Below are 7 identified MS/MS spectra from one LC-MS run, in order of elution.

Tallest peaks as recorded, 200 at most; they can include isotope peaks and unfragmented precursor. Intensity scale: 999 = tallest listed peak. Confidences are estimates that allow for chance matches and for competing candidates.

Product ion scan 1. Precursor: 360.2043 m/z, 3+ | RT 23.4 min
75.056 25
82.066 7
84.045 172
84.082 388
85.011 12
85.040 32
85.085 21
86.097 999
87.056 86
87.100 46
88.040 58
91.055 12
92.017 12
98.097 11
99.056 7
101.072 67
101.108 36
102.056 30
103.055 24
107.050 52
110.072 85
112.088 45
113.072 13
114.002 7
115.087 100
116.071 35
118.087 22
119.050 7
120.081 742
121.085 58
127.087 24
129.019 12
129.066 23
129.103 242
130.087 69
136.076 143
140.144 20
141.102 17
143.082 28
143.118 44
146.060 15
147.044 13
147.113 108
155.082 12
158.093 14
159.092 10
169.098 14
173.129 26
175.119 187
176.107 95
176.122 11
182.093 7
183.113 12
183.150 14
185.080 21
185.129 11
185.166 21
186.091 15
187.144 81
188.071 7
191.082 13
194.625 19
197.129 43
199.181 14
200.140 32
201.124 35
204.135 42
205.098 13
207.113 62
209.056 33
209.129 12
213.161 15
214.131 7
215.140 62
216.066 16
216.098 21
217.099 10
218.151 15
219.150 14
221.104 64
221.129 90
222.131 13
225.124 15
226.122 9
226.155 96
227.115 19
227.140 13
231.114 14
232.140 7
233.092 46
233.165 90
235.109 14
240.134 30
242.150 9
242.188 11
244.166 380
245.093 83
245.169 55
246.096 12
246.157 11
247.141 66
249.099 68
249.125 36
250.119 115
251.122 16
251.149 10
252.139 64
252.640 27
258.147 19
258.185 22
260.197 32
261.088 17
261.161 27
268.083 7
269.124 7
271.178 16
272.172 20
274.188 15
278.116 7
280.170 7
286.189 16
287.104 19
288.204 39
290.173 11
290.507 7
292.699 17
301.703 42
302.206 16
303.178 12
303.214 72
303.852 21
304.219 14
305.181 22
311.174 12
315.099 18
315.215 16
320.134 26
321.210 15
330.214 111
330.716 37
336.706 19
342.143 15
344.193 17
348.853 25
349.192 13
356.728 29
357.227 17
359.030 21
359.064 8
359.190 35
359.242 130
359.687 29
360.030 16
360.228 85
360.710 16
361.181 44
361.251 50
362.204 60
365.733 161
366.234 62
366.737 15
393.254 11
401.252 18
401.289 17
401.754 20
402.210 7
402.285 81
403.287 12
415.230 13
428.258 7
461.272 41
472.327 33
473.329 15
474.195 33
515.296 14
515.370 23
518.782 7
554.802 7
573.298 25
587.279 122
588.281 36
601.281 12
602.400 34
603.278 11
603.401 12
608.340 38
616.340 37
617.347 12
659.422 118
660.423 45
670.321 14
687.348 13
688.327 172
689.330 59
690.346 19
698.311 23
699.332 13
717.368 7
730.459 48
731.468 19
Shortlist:
1. NYAAGSLVKR, firm
Chemical formula: C47H79N15O14
Theoretical neutral mass: 1077.5931 Da
Intensity explained: 35%
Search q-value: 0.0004
Residues whose order the peaks leave open: N1-Y2
Peaks accounted for: 86.097 -> imm. L/I | 84.082 -> imm. K-NH3 | 175.119 -> y1 | 365.733 -> y7(2+) | 136.076 -> imm. Y | 659.422 -> y6 | 250.119 -> a2 | 330.214 -> y6(2+) | 87.056 -> a1 | 402.285 -> y3 | 303.214 -> y2 | 366.234 -> y7(2+) iso1 | 730.459 -> y7 | 87.100 -> imm. L/I iso1 | 660.423 -> y6 iso1 | 112.088 -> imm. R-NH3 | 301.703 -> y5(2+) | 330.716 -> y6(2+) iso1 | 101.108 -> imm. K | 602.400 -> y5 | 240.134 -> int. GSL-H2O | 356.728 -> y7-H2O(2+) | 515.370 -> y4 | 258.185 -> y4(2+) | 216.098 -> int. AGS | 85.085 -> imm. K-NH3 iso1 | 731.468 -> y7 iso1 | 258.147 -> int. GSL | 401.252 -> y8(2+) | 261.088 -> b2-NH3 | 292.699 -> y5-H2O(2+) | 357.227 -> y7-H2O(2+) iso1 | 286.189 -> y2-NH3 | 251.122 -> a2 iso1 | 302.206 -> y5(2+) iso1 | 321.210 -> y6-H2O(2+) | 366.737 -> y7(2+) iso2 | 158.093 -> y1-NH3 | 304.219 -> y2 iso1 | 603.401 -> y5 iso1 | 403.287 -> y3 iso1 | 176.122 -> y1 iso1 | 278.116 -> b2

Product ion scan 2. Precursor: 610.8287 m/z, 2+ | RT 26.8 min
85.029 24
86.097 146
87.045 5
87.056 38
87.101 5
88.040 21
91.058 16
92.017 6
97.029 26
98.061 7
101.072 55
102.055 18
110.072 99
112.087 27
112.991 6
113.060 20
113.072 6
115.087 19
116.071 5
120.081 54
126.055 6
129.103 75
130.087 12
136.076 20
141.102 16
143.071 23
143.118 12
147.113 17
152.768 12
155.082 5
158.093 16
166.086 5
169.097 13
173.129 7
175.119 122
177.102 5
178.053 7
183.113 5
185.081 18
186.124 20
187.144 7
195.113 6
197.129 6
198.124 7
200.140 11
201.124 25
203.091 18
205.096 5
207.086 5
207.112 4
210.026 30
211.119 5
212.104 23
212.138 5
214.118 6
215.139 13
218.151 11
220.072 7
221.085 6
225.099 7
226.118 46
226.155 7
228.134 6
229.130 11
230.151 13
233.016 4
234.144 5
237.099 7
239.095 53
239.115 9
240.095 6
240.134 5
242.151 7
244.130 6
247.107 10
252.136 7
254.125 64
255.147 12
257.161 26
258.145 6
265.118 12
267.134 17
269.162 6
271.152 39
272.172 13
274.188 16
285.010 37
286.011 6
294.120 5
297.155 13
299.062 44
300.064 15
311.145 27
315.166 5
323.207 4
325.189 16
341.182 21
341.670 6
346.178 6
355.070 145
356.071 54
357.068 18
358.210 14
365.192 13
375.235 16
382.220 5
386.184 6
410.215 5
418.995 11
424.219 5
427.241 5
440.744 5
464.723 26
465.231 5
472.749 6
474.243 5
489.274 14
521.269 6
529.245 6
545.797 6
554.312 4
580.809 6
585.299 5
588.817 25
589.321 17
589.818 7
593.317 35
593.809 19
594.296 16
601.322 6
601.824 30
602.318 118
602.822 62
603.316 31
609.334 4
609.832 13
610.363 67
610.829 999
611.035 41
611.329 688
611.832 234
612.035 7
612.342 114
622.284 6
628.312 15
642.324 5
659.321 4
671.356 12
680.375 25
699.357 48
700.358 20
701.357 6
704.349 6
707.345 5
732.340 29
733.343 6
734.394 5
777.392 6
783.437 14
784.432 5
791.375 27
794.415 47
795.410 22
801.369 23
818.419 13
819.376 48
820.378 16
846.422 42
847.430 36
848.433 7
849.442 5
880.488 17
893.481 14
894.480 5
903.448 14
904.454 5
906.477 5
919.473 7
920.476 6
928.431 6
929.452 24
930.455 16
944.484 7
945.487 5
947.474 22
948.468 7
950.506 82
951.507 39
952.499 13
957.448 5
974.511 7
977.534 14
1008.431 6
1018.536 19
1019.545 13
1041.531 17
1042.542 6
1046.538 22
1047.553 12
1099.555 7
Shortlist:
1. NRGVNSAFTVR, firm
Chemical formula: C51H85N19O16
Theoretical neutral mass: 1219.6422 Da
Intensity explained: 55%
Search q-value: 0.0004
Residues whose order the peaks leave open: N1-R2
Peaks accounted for: 610.829 -> precursor(2+) | 611.329 -> precursor(2+) iso1 | 611.832 -> precursor(2+) iso2 | 175.119 -> y1 | 602.318 -> precursor-NH3(2+) | 950.506 -> y9 | 254.125 -> b2-NH3 | 602.822 -> precursor-NH3(2+) iso1 | 120.081 -> imm. F | 699.357 -> b7 | 794.415 -> y7 | 846.422 -> b8 | 951.507 -> y9 iso1 | 271.152 -> b2 | 87.056 -> a1 | 847.430 -> b8 iso1 | 601.824 -> precursor-H2O(2+) | 112.087 -> imm. R-NH3 | 311.145 -> b3-NH3 | 257.161 -> y2-NH3 | 680.375 -> y6 | 929.452 -> b9-H2O | 947.474 -> b9 | 1046.538 -> b10 | 700.358 -> b7 iso1 | 274.188 -> y2 | 375.235 -> y3 | 158.093 -> y1-NH3 | 930.455 -> b9-H2O iso1 | 628.312 -> b6 | 358.210 -> y3-NH3 | 893.481 -> y8 | 671.356 -> a7 | 919.473 -> a9 | 848.433 -> b8 iso2 | 777.392 -> y7-NH3 | 341.670 -> b7-NH3(2+) | 701.357 -> b7 iso2 | 920.476 -> a9 iso1 | 894.480 -> y8 iso1 | 410.215 -> b4-NH3 | 849.442 -> b8 iso3 | 427.241 -> b4 | 474.243 -> b9(2+) | 465.231 -> b9-H2O(2+)

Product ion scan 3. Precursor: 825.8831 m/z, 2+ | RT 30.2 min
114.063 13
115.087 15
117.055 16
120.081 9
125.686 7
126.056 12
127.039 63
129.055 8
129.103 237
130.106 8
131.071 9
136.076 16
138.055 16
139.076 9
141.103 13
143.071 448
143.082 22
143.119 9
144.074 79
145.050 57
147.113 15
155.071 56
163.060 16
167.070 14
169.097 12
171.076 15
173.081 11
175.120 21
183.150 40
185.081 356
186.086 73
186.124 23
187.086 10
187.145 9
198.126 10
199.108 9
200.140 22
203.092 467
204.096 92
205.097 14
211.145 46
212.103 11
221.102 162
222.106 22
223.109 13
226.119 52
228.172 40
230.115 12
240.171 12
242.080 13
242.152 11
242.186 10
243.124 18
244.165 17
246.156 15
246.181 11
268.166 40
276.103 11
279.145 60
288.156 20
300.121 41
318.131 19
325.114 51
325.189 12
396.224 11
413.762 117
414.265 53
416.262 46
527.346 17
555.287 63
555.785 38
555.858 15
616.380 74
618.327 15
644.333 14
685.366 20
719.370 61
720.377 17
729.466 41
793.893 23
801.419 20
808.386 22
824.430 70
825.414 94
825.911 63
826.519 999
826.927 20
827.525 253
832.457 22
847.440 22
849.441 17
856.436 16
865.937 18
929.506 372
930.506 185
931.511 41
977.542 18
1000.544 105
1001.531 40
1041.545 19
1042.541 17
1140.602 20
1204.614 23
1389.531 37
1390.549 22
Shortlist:
1. TSEEGM(ox)APLTSDAVAR, firm
Chemical formula: C66H111N19O28S
Theoretical neutral mass: 1649.7567 Da
Intensity explained: 17%
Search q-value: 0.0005
Residues whose order the peaks leave open: T1-E3, G5-M6, S11-D12, A13-V14
Peaks accounted for: 929.506 -> y9 | 930.506 -> y9 iso1 | 1000.544 -> y10 | 719.370 -> y7 | 416.262 -> y4 | 931.511 -> y9 iso2 | 300.121 -> b3-H2O | 1204.614 -> y12 | 793.893 -> precursor-CH4SO(2+) | 832.457 -> y8 | 175.120 -> y1 | 1140.602 -> y12-CH4SO | 318.131 -> b3 | 720.377 -> y7 iso1 | 246.156 -> y2 | 171.076 -> b2-H2O | 618.327 -> y6

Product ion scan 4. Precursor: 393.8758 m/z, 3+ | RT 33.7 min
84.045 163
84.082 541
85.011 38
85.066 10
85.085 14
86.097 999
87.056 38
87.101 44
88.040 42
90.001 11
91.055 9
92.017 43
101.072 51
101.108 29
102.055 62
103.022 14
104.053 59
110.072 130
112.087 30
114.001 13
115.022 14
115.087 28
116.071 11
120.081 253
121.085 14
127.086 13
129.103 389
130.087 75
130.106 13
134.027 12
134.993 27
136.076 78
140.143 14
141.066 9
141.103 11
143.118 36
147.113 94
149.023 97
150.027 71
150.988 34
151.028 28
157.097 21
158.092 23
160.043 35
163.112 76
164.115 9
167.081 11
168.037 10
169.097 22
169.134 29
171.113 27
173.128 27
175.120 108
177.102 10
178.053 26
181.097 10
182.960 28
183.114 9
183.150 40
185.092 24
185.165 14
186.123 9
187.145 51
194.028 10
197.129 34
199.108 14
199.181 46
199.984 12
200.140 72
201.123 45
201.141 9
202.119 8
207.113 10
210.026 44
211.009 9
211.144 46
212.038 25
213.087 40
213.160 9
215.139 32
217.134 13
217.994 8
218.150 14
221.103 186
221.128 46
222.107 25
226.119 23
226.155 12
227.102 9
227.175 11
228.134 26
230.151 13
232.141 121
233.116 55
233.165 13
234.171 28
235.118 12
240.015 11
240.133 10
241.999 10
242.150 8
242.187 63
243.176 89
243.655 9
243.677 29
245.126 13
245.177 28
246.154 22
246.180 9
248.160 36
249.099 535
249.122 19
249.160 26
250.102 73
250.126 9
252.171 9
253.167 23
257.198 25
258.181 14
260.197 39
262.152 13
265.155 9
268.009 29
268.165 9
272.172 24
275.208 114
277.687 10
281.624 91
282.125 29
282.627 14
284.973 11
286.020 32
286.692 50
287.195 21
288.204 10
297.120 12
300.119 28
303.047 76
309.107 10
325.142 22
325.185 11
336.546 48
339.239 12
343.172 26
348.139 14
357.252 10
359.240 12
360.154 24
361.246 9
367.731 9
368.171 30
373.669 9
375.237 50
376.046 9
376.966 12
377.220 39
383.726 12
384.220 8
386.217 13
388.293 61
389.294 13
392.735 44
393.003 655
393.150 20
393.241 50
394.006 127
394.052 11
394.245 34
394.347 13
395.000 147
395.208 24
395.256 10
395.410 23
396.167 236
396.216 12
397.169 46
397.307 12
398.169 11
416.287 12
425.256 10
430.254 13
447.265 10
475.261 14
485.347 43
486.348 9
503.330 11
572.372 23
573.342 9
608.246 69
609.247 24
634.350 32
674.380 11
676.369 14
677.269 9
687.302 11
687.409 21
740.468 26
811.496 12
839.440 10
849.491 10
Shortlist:
1. (pyro)-QHFPDSPLKK, firm
Chemical formula: C55H82N14O15
Theoretical neutral mass: 1178.6084 Da
Intensity explained: 53%
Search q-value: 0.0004
Residues whose order the peaks leave open: Q1-H2
Peaks accounted for: 86.097 -> imm. L/I | 84.082 -> imm. K-NH3 | 249.099 -> b2 | 129.103 -> y1-H2O | 120.081 -> imm. F | 396.167 -> b3 | 221.103 -> a2 | 84.045 -> a1 | 110.072 -> imm. H | 275.208 -> y2 | 147.113 -> y1 | 243.176 -> y4(2+) | 130.087 -> y1-NH3 | 250.102 -> b2 iso1 | 608.246 -> b5 | 242.187 -> int. LK | 388.293 -> y3 | 101.072 -> imm. Q | 286.692 -> y5(2+) | 397.169 -> int. PDSP | 211.144 -> int. PL | 87.101 -> imm. L/I iso1 | 485.347 -> y4 | 88.040 -> imm. D | 213.087 -> int. PD | 183.150 -> int. PL-CO | 368.171 -> a3 | 101.108 -> imm. K | 243.677 -> y4(2+) iso1 | 300.119 -> int. PDS | 257.198 -> y2-H2O | 222.107 -> a2 iso1 | 360.154 -> int. FPD | 185.092 -> int. SP | 609.247 -> b5 iso1 | 572.372 -> y5 | 157.097 -> int. SP-CO | 687.409 -> y6 | 287.195 -> y5(2+) iso1 | 348.139 -> b6(2+) | 85.085 -> imm. K-NH3 iso1 | 121.085 -> imm. F iso1 | 258.181 -> y2-NH3 | 389.294 -> y3 iso1 | 130.106 -> y1-H2O iso1 | 383.726 -> y7-H2O(2+) | 339.239 -> int. PLK | 398.169 -> int. PDSP iso1 | 167.081 -> int. SP-H2O | 277.687 -> y5-H2O(2+) | 677.269 -> b6-H2O | 486.348 -> y4 iso1 | 384.220 -> y7-NH3(2+)

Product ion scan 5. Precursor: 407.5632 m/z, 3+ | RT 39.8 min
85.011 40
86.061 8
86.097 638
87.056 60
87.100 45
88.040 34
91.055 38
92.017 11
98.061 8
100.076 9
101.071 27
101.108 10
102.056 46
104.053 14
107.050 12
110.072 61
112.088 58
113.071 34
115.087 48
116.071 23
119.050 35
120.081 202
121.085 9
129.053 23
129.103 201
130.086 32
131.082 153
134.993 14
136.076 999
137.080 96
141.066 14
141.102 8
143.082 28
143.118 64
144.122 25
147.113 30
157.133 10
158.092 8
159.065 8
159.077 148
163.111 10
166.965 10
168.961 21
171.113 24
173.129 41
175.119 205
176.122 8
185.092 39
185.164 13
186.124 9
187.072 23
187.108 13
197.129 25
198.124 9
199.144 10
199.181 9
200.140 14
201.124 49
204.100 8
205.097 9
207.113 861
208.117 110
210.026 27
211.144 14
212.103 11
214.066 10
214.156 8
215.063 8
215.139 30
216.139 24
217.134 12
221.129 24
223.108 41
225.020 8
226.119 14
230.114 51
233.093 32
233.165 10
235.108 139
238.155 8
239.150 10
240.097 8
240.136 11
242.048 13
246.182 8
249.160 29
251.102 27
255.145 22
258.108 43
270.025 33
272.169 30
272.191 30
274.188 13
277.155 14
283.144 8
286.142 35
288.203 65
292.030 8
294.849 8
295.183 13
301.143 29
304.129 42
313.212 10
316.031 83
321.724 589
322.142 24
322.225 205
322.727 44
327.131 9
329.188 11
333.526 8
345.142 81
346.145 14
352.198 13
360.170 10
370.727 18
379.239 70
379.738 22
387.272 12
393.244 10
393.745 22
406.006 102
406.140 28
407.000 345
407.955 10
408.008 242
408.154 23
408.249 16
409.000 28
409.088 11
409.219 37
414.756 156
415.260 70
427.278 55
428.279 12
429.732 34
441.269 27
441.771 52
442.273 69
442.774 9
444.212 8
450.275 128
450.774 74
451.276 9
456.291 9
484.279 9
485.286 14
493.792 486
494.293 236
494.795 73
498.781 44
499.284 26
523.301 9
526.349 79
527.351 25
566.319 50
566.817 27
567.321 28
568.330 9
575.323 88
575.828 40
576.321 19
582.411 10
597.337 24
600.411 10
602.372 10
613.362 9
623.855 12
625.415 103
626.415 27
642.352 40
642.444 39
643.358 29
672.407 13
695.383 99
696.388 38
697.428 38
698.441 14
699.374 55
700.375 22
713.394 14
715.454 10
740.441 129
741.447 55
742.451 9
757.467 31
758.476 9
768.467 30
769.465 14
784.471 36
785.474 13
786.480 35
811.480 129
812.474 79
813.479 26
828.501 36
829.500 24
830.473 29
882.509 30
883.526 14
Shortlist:
1. AYSAADVVRLR, firm
Chemical formula: C53H89N17O16
Theoretical neutral mass: 1219.6673 Da
Intensity explained: 66%
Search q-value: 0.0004
Residues whose order the peaks leave open: V8-R9
Peaks accounted for: 136.076 -> imm. Y | 207.113 -> a2 | 86.097 -> imm. L/I | 321.724 -> y5(2+) | 493.792 -> y9(2+) | 494.293 -> y9(2+) iso1 | 322.225 -> y5(2+) iso1 | 175.119 -> y1 | 414.756 -> y7(2+) | 131.082 -> int. SA-CO | 159.077 -> int. SA | 235.108 -> b2 | 740.441 -> y6-NH3 | 811.480 -> y7-NH3 | 450.275 -> y8(2+) | 208.117 -> a2 iso1 | 625.415 -> y5-NH3 | 137.080 -> imm. Y iso1 | 575.323 -> y10(2+) | 345.142 -> int. SAAD | 526.349 -> y4-NH3 | 450.774 -> y8(2+) iso1 | 494.795 -> y9(2+) iso2 | 379.239 -> y6(2+) | 415.260 -> y7(2+) iso1 | 288.203 -> y2 | 112.088 -> imm. R-NH3 | 741.447 -> y6-NH3 iso1 | 427.278 -> y3-NH3 | 230.114 -> int. SAA | 566.319 -> y10-H2O(2+) | 115.087 -> int. AA-CO | 87.100 -> imm. L/I iso1 | 322.727 -> y5(2+) iso2 | 258.108 -> int. AAD | 304.129 -> b3-H2O | 223.108 -> int. YS-CO | 575.828 -> y10(2+) iso1 | 642.444 -> y5 | 828.501 -> y7 | 286.142 -> int. ADV | 88.040 -> imm. D | 233.093 -> int. YS-H2O | 757.467 -> y6 | 272.191 -> y4(2+) | 882.509 -> y8-NH3 | 143.082 -> int. AA | 567.321 -> y10-H2O(2+) iso2 | 251.102 -> int. YS | 441.269 -> y8-H2O(2+) | 566.817 -> y10-H2O(2+) iso1 | 626.415 -> y5-NH3 iso1 | 527.351 -> y4-NH3 iso1 | 322.142 -> b3 | 829.500 -> y7 iso1 | 187.072 -> int. AD | 379.738 -> y6(2+) iso1 | 370.727 -> y6-NH3(2+) | 141.066 -> int. SA-H2O | 346.145 -> int. SAAD iso1 | 428.279 -> y3-NH3 iso1 | 212.103 -> int. SAA-H2O | 313.212 -> y5-NH3(2+) | 199.144 -> int. VV | 758.476 -> y6 iso1 | 742.451 -> y6-NH3 iso2 | 451.276 -> y8(2+) iso2 | 158.092 -> y1-NH3 | 176.122 -> y1 iso1

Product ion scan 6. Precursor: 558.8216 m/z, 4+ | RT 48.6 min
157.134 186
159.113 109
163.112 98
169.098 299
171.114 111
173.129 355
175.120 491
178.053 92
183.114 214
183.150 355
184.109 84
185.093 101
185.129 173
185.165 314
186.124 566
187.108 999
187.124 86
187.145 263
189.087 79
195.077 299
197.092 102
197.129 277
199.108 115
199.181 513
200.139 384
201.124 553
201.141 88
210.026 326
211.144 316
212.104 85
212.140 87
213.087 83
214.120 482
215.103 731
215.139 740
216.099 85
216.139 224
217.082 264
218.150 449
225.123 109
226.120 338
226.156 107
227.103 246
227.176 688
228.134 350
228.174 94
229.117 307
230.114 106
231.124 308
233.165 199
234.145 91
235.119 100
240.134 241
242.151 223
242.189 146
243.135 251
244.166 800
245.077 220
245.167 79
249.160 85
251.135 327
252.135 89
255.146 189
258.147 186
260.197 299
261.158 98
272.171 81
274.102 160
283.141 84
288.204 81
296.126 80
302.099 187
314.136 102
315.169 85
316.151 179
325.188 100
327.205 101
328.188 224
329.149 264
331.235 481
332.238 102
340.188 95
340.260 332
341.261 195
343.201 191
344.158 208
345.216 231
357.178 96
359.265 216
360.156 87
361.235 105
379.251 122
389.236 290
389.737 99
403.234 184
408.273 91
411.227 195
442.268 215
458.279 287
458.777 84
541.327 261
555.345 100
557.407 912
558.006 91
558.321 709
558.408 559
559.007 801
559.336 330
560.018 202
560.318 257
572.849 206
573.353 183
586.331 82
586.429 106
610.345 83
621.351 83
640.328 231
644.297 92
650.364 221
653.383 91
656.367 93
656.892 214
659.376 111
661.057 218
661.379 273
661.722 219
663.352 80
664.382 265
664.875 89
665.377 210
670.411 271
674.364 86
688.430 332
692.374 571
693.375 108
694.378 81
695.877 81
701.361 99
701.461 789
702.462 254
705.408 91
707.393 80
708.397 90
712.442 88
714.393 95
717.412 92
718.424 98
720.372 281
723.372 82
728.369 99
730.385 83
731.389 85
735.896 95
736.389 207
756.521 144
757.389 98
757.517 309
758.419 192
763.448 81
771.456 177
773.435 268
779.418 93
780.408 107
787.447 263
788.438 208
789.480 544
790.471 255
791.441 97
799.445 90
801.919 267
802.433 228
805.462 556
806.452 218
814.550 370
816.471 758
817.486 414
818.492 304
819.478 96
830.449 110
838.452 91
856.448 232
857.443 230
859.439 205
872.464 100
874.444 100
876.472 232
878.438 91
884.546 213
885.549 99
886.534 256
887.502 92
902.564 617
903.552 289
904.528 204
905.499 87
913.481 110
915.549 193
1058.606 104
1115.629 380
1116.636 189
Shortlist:
1. IKHPSEIVNVGDEIDVKVLK, good
Chemical formula: C100H170N26O31
Theoretical neutral mass: 2231.2525 Da
Intensity explained: 15%
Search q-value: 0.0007
Residues whose order the peaks leave open: I1-K2, S5-E6, N9-V10, D12-E13, V16-K17, L19-K20
Peaks accounted for: 701.461 -> y6 | 692.374 -> b6 | 805.462 -> b7 | 1115.629 -> y10 | 814.550 -> y7 | 260.197 -> y2 | 458.279 -> b4-H2O | 664.382 -> y18(3+) | 787.447 -> b7-H2O | 886.534 -> b8-H2O | 702.462 -> y6 iso1 | 359.265 -> y3 | 788.438 -> b7-NH3 | 904.528 -> b8 | 1116.636 -> precursor(2+) | 403.234 -> b7(2+) | 242.189 -> b2 | 379.251 -> b3 | 693.375 -> b6 iso1 | 586.429 -> y5 | 361.235 -> b3-H2O | 1058.606 -> y9 | 701.361 -> b13-NH3(2+) | 656.367 -> y12-NH3(2+) | 887.502 -> b8-NH3 | 705.408 -> y13-H2O(2+) | 664.875 -> y12(2+) | 674.364 -> b6-H2O | 586.331 -> y16(3+) | 694.378 -> b6 iso2

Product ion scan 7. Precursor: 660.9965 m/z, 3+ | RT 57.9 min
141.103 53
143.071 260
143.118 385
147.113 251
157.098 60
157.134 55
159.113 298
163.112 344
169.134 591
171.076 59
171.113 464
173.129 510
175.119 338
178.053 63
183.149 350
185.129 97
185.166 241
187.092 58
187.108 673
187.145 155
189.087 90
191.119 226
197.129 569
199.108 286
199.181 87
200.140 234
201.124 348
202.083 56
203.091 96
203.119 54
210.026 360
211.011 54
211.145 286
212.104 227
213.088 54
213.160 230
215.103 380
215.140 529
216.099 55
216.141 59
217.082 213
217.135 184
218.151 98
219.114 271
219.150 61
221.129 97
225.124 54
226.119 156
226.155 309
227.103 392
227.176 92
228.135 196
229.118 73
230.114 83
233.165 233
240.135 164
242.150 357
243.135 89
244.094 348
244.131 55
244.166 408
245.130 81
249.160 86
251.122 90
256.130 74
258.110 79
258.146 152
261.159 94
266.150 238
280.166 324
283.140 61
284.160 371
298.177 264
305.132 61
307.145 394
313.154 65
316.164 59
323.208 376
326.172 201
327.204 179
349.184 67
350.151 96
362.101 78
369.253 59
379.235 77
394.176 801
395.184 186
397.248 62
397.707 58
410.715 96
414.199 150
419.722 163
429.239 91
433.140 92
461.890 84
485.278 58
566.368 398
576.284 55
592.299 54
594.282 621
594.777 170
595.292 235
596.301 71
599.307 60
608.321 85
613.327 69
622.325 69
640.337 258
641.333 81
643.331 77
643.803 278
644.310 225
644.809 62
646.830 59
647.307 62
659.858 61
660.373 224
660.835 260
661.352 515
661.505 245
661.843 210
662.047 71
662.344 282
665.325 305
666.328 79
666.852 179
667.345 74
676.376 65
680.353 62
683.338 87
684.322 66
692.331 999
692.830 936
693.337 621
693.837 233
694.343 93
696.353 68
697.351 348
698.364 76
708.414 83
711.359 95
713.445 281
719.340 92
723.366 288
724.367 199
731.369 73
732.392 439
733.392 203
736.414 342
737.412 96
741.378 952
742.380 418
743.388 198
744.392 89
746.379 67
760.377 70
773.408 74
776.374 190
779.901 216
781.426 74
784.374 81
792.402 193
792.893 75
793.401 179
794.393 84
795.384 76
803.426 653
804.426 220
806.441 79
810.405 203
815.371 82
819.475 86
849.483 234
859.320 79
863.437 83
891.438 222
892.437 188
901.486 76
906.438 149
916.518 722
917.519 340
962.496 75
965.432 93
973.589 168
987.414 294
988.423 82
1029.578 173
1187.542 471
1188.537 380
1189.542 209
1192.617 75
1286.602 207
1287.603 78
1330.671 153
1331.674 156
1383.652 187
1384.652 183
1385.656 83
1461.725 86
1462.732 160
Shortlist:
1. AVAFMMDDALLAGEEAKAK, good
Chemical formula: C86H141N21O28S2
Theoretical neutral mass: 1979.9696 Da
Intensity explained: 13%
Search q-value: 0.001
Residues whose order the peaks leave open: A1-V2, F4-M5, D7-A9, G13-K17
Peaks accounted for: 916.518 -> y9 | 803.426 -> y8 | 171.113 -> b2 | 732.392 -> y7 | 143.118 -> a2 | 242.150 -> b3 | 201.124 -> y2-NH3 | 917.519 -> y9 iso1 | 147.113 -> y1 | 200.140 -> y2-H2O | 804.426 -> y8 iso1 | 733.392 -> y7 iso1 | 1029.578 -> y10 | 1331.674 -> y13 iso1 | 1330.671 -> y13 | 218.151 -> y2 | 1461.725 -> y14 | 731.369 -> y14(2+)

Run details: Enzyme used for proteolysis: trypsin. Note that the data were acquired on Q Exactive HF with HCD fragmentation.